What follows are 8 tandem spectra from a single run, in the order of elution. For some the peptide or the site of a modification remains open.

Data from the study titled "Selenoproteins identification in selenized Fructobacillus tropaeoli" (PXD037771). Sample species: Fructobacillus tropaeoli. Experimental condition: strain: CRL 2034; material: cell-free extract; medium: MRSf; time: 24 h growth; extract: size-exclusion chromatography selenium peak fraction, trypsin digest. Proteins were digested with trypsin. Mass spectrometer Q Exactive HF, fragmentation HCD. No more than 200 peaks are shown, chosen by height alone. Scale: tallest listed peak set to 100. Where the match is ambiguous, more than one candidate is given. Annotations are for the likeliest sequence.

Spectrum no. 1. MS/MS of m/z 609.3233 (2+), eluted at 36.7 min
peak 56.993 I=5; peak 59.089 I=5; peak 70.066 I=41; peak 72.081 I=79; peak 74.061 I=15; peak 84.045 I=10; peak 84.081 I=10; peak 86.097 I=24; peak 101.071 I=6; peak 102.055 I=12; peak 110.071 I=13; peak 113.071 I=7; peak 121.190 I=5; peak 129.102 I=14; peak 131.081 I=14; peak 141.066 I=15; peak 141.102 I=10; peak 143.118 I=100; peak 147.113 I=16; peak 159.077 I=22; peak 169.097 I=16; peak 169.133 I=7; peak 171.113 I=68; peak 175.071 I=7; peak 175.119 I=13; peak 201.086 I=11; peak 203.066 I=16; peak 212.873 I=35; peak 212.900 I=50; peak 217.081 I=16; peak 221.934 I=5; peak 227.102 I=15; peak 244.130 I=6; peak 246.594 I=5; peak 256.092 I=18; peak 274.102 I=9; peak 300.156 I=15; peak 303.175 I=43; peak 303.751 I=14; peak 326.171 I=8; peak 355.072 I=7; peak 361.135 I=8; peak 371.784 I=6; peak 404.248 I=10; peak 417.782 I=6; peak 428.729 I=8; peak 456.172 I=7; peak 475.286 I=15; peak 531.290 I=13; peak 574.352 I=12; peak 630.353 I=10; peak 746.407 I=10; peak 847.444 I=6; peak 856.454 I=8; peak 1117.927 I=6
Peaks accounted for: imm V 72.081; imm T 74.061; imm E-H2O 84.045; imm K-NH3 84.081; imm E 102.055; y1-H2O 129.102; a2 143.118; y1 147.113; b2 171.113; int TGD-H2O 256.092; int TGD 274.102; b3 300.156; y4 404.248; y5 475.286; y6 574.352; y8 746.407; y9 847.444
Possible sequences:
#1 AVEATGDVATGVK | 0.99
Error: +1.7 ppm
Explained intensity: 45%
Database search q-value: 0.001
Source protein: Chaperonin GroEL (groEL, A0A3F3GZF0)
Protein positions: 426-438
Observed mass: 1216.632 Da
Order taken from the database: A1-V2, G6-D7, T10-V12

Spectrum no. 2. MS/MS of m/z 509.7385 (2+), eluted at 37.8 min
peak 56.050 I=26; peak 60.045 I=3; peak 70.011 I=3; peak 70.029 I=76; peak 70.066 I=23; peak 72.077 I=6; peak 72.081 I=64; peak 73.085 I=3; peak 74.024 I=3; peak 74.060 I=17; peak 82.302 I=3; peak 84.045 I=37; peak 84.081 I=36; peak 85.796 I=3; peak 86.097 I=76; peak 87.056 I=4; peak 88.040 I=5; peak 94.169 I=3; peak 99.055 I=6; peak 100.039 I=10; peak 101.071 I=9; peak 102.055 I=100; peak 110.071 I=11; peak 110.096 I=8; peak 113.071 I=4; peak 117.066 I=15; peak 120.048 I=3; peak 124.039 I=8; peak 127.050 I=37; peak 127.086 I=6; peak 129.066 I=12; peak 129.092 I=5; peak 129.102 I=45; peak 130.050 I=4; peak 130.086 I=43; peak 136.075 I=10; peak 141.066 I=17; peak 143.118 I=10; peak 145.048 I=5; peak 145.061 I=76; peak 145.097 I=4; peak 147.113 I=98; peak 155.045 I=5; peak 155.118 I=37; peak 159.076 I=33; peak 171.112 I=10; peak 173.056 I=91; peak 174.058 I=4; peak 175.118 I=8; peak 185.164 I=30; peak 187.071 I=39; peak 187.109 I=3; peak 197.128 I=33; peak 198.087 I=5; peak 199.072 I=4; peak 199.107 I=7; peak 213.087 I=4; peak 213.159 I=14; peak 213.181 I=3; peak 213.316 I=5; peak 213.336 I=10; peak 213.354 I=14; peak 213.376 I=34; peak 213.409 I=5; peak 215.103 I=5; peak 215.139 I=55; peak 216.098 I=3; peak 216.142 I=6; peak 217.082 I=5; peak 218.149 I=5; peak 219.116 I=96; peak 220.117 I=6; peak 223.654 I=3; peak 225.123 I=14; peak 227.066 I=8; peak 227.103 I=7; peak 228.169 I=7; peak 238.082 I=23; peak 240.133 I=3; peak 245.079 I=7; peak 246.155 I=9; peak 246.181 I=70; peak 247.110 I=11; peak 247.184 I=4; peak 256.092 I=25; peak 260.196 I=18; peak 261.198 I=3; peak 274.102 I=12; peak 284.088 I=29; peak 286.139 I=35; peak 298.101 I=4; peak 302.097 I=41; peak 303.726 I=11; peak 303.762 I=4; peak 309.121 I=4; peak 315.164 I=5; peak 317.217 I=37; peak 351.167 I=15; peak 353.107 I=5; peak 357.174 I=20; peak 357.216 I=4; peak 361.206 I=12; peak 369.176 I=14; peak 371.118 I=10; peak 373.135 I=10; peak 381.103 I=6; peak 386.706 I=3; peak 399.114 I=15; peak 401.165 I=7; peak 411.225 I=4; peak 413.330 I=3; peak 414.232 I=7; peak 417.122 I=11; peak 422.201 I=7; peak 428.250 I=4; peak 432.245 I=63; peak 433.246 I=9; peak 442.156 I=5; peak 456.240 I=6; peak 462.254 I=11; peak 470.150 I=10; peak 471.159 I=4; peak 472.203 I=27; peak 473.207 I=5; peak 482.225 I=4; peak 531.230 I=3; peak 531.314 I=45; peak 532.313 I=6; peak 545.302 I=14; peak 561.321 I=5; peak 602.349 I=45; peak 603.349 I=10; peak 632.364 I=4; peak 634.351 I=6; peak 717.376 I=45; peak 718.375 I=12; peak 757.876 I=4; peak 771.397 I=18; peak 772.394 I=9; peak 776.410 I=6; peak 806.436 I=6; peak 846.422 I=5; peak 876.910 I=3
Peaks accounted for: imm V 72.081; imm V iso1 73.085; imm E-H2O 84.045; imm K-NH3 84.081; a1 88.040; imm E 102.055; y1-H2O 129.102; y1-NH3 130.086; a2 145.061; y1 147.113; b2-H2O 155.045; b2 173.056; b2 iso1 174.058; y2-H2O 228.169; y2 246.181; y2 iso1 247.184; a3 274.102; b3-H2O 284.088; int DAV 286.139; b3 302.097; y3 317.217; int AVDA 357.174; int GEDA 373.135; b4-H2O 399.114; int DAVD 401.165; y4-H2O 414.232; b4 417.122; y4 432.245; y4 iso1 433.246; b5-H2O 470.150; y5 531.314; y5 iso1 532.313; y6 602.349; y6 iso1 603.349; y7 717.376; y7 iso1 718.375; y8 846.422
Possible sequences:
#1 N(+0.98)GEDAVDAVK | 0.99
Error: +1.0 ppm
Explained intensity: 47%
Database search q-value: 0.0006
Source protein: Exopolysaccharide export protein/domain GumC/Wzc1 (GumC) (R53137_KAKDMLNK_00104, A0ABN9YNG7)
Protein positions: 3604-3613
Observed mass: 1017.462 Da
Order taken from the database: N1-G2

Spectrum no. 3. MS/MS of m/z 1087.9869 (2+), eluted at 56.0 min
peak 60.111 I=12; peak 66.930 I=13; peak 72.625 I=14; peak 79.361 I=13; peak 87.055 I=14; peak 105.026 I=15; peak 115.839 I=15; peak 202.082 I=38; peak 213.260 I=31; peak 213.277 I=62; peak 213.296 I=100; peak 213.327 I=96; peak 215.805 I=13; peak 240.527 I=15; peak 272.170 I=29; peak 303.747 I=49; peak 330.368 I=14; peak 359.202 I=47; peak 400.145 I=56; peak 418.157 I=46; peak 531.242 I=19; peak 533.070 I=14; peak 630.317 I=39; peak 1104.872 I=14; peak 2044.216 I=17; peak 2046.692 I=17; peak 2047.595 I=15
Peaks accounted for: a1 87.055; b2 202.082; y2 272.170; y3 359.202; b4-H2O 400.145; b4 418.157; b5 531.242; y6 630.317
Possible sequences:
#1 NSDTLAGDWPDGTVDGVDSPR with an M+1 precursor | 0.90
Explained intensity: 35%
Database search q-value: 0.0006
Source protein: site-specific DNA-methyltransferase (adenine-specific) (R53137_KAKDMLNK_01137, A0ABN9YXN4)
Protein positions: 274-294
Observed mass: 2173.959 Da (M+1 peak)
Order taken from the database: N1-S2, D3-T4, A6-D15, G16-D18, P20-R21

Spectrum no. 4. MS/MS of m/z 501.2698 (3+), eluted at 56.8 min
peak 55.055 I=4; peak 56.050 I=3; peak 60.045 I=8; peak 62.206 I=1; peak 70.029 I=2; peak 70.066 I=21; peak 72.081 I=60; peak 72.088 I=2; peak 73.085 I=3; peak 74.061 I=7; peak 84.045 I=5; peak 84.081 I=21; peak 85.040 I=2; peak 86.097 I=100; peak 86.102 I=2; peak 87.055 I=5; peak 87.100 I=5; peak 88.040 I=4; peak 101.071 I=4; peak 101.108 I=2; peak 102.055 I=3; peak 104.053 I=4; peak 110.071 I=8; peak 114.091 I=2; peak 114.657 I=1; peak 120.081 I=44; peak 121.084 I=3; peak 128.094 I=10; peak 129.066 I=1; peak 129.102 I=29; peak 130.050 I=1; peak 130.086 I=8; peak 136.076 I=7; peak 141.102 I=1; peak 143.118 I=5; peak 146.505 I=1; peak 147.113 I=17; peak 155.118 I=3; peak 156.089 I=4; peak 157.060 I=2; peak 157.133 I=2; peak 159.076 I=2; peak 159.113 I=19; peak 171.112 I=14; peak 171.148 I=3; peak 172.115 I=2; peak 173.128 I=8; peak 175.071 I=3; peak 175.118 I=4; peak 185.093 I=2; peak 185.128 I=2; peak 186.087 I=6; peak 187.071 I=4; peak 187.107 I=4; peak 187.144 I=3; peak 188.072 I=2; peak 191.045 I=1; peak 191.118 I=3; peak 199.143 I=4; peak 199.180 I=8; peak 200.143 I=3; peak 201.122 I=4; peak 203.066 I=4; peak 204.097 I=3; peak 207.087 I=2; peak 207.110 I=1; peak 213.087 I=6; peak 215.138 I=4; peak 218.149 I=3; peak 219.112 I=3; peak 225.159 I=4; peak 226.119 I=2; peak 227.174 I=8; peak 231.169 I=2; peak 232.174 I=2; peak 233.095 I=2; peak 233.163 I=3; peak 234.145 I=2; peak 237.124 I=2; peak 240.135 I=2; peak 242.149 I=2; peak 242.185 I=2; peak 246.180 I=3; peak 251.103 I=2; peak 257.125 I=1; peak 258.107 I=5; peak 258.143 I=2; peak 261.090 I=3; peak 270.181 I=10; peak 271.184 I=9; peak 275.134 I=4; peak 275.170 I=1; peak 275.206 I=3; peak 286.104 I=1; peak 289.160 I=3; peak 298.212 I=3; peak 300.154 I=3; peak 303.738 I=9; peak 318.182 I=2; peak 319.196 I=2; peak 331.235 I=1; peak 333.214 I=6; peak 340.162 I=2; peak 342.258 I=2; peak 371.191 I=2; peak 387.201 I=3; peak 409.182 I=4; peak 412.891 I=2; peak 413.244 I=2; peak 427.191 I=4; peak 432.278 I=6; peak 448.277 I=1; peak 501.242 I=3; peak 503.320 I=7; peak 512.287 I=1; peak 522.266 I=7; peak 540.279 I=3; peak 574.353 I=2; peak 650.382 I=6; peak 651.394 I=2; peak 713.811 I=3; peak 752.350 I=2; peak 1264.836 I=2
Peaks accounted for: imm S 60.045; imm P 70.066; imm V 72.081; imm V iso1 73.085; y1++ 74.061; imm K-NH3 84.081; imm L/I 86.097; imm L/I iso1 87.100; imm D 88.040; imm K 101.108; imm H 110.071; imm F 120.081; imm F iso1 121.084; y1-H2O 129.102; y1-NH3 130.086; int AV-CO 143.118; y1 147.113; int VS-CO 159.113; int AV 171.112; int AV iso1 172.115; int SI-CO 173.128; b2-H2O 185.093; int VS 187.107; int FA-CO 191.118; int SI 201.122; int PD 213.087; int FA 219.112; int AVS-H2O 240.135; y2 246.180; int AVS 258.143; int VFA 318.182; y3 333.214; b3 340.162; b4-H2O 409.182; b4 427.191; y4 432.278; y5 503.320; b5-H2O 522.266; b5 540.279; y6 650.382; b7 752.350
Possible sequences:
#1 TTHSIPDVFAVSVK with an M+1 precursor | 0.90
Explained intensity: 65%
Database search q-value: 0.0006
Source protein: Ribonuclease J (rnj, A0ABM9MYS1)
Protein positions: 142-155
Observed mass: 1500.788 Da (M+1 peak)
Order taken from the database: T1-H3, P6-D7

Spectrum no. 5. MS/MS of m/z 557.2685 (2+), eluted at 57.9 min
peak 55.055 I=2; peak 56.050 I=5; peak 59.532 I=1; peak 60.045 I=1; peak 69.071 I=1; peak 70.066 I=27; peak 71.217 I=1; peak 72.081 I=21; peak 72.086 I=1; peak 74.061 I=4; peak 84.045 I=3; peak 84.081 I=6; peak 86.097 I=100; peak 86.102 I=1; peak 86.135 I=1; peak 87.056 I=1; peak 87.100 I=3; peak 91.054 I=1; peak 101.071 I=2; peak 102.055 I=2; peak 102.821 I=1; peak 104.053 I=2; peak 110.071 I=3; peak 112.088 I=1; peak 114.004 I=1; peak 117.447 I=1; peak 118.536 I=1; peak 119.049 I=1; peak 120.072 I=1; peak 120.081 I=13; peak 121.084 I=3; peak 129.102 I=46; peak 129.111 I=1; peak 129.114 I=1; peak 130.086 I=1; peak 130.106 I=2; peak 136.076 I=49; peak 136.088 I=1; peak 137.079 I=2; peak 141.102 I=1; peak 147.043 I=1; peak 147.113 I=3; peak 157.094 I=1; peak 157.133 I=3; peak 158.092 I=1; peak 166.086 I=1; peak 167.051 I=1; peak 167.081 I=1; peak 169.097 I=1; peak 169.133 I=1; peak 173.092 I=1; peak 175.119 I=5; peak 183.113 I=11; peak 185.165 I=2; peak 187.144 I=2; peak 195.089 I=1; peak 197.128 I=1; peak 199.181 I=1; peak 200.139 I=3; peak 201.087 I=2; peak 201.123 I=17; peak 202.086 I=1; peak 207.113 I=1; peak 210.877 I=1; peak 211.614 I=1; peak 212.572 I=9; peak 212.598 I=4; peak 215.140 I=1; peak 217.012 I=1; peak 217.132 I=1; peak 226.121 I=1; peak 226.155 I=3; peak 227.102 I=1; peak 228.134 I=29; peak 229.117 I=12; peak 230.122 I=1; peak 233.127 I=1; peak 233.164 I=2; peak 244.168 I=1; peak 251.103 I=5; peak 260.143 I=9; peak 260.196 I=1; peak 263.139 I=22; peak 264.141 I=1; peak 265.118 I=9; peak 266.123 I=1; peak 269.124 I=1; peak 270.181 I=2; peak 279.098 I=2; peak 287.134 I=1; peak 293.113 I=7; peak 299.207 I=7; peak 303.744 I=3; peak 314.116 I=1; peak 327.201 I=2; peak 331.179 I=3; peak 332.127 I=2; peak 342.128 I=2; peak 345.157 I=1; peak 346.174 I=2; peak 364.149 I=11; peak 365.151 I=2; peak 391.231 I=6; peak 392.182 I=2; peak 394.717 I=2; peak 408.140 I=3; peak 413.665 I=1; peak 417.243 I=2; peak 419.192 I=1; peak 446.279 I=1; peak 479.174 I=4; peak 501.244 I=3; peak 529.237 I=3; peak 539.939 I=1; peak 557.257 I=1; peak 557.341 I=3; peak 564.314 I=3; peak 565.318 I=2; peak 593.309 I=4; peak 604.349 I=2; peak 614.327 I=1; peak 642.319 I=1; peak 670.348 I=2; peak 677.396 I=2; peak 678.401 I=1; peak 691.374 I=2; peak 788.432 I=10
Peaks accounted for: imm P 70.066; imm E-H2O 84.045; imm K-NH3 84.081; imm L/I 86.097; imm E 102.055; imm M 104.053; imm F 120.081; imm F iso1 121.084; imm Y 136.076; imm Y iso1 137.079; y1 166.086; int EA-CO 173.092; int EA 201.087; a2 201.123; int KP 226.155; b2 229.117; b2 iso1 230.122; int DY-CO 251.103; int MK 260.143; y2 263.139; y2 iso1 264.141; int YE-CO 265.118; int YE-CO iso1 266.123; int DY 279.098; int YE 293.113; int EAM-H2O 314.116; int AMK 331.179; int EAM 332.127; int YEA 364.149; int YEA iso1 365.151; y3 391.231; b3 392.182; int DYE 408.140; int DYEA 479.174; y5 593.309
Possible sequences:
#1 LDYEAMKPF | 0.35
Observed mass: 1112.522 Da

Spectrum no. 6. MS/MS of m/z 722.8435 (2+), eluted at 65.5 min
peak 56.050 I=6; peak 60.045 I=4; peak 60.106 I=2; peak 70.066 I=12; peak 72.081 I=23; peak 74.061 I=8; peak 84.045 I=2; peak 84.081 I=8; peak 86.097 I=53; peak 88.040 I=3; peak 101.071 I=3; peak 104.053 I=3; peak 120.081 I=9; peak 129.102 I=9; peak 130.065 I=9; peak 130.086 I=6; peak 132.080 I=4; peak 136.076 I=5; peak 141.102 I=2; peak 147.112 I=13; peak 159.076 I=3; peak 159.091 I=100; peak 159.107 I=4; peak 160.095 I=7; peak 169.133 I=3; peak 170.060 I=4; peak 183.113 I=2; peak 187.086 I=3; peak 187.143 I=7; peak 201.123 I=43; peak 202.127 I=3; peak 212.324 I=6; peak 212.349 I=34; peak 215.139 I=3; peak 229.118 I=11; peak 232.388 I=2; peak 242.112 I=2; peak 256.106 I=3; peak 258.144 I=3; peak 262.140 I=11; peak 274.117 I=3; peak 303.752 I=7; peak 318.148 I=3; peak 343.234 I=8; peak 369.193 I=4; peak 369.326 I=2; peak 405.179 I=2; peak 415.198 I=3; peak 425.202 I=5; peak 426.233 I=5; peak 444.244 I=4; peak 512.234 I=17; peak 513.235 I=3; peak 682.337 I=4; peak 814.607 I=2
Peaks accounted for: imm S 60.045; imm K-NH3 84.081; imm L/I 86.097; a1 88.040; imm M 104.053; y1-H2O 129.102; y1-NH3 130.086; imm Y 136.076; y1 147.112; imm W 159.091; imm W iso1 160.095; a2 201.123; a2 iso1 202.127; b2 229.118; int WS-H2O 256.106; int GIS 258.144; y2 262.140; int WS 274.117; int LM(+15.99)G 318.148; int SLM(+15.99)G 405.179; b3 415.198; y3 425.202; y4 512.234; y4 iso1 513.235; y6 682.337
Possible sequences:
#1 DLWSLM(+15.99)GISYDK with an M+1 precursor | 0.99
Explained intensity: 63%
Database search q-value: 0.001
Source protein: Methionine--tRNA ligase (metG, A0A3F3HG39)
Protein positions: 82-93
Observed mass: 1443.672 Da (M+1 peak)
Order taken from the database: D1-L2, S4-M6, G7-I8

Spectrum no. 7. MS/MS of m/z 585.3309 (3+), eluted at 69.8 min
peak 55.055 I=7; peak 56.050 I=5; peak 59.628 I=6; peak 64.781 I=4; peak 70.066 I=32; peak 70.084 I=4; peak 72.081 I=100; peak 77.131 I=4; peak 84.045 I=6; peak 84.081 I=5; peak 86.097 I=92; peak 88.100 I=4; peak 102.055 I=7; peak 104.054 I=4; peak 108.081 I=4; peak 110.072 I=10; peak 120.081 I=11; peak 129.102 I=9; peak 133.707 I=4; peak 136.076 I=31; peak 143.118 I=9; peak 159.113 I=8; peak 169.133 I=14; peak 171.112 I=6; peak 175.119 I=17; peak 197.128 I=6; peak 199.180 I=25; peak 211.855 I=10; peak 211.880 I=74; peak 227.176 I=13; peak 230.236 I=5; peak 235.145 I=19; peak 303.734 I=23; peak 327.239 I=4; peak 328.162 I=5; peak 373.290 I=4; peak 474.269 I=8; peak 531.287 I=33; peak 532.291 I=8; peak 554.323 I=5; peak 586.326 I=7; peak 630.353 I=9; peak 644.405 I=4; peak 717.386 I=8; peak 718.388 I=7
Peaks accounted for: imm V 72.081; imm E-H2O 84.045; imm L/I 86.097; imm E 102.055; int LG-CO 143.118; int LG 171.112; y1 175.119; a2 199.180; b2 227.176; y4 474.269; y5 531.287; y5 iso1 532.291; b7 554.323; y6 630.353; y7 717.386; y7 iso1 718.388
Possible sequences:
#1 LLGAAGAIEAVASVGAIDR | 0.90
Error: -1.4 ppm
Explained intensity: 52%
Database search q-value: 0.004
Observed mass: 1752.971 Da
Order taken from the database: G3-A7, I8-A12, A16-D18

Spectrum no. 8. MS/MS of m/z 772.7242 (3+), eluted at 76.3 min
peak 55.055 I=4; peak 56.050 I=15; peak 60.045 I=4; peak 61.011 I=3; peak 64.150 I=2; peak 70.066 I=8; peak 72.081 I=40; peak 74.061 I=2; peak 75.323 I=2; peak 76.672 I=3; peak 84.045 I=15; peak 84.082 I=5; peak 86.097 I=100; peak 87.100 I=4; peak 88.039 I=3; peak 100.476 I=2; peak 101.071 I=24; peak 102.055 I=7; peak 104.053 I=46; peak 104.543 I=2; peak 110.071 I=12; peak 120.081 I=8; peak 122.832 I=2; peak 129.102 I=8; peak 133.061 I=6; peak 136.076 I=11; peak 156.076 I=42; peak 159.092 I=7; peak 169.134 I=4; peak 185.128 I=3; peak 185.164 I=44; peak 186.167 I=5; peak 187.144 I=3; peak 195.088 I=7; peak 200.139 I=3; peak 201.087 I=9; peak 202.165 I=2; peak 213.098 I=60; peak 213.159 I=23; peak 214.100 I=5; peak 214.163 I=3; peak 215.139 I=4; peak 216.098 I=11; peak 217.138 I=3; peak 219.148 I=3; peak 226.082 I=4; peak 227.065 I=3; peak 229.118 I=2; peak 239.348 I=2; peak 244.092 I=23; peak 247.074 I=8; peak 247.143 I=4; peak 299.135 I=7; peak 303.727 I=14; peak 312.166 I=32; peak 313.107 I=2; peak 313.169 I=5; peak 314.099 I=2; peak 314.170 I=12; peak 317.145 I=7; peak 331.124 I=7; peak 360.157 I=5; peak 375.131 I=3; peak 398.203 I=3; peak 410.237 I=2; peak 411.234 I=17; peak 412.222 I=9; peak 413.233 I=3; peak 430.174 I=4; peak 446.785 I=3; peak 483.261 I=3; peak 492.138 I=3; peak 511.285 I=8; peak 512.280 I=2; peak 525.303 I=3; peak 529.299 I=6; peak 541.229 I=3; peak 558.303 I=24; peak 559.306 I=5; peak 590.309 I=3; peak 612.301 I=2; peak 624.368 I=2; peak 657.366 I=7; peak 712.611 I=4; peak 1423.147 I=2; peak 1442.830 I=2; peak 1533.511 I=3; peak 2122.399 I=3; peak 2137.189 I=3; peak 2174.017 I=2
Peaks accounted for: imm S 60.045; imm V 72.081; imm T 74.061; imm E-H2O 84.045; imm L/I 86.097; imm L/I iso1 87.100; imm D 88.039; imm Q 101.071; imm E 102.055; imm M 104.053; imm H 110.071; imm F 120.081; y1 156.076; int IA 185.128; a2 185.164; a2 iso1 186.167; int TI-CO 187.144; y2-H2O 195.088; int AE 201.087; y2 213.098; b2 213.159; y2 iso1 214.100; b2 iso1 214.163; int TI 215.139; int SQ 216.098; int VF-CO 219.148; int DQ 244.092; int MD 247.074; int VF 247.143; int SQT-H2O 299.135; y3 312.166; y3 iso1 313.169; int IAE 314.170; int SQT 317.145; int DQS 331.124; int LMD 360.157; int MDQ 375.131; b4-H2O 410.237; y4 411.234; b5-H2O 511.285; b5 529.299; y5 558.303; y5 iso1 559.306; b6-H2O 624.368; y6 657.366
Possible sequences:
#1 VISQTIAELMDQSDQVFVVGH | 0.90
Error: +1.7 ppm
Explained intensity: 79%
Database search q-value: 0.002
Source protein: Cyclic-di-AMP phosphodiesterase (FTRO_0080370, A0A3F3H2Z5)
Protein positions: 336-356
Observed mass: 2315.151 Da
Order taken from the database: V1-I2, S3-T5, I6-Q15